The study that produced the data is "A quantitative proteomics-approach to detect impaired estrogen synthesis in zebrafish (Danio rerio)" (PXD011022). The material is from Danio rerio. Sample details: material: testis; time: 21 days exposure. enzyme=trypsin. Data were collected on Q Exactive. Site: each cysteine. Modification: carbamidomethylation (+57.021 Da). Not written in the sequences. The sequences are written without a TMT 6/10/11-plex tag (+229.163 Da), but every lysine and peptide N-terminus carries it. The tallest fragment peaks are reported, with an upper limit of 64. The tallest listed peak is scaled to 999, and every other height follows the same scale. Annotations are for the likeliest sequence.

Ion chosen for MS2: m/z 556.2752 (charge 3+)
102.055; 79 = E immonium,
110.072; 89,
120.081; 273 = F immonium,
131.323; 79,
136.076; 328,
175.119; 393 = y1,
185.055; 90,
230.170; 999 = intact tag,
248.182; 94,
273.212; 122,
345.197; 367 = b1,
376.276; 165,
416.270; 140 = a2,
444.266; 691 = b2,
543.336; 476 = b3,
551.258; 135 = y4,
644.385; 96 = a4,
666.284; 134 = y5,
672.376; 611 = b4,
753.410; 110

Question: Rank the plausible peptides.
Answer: DVVELTDDNFDR [99%]

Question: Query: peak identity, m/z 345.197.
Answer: For m/z 345.197, the assignment is b1: the first residue (D), charge 1+.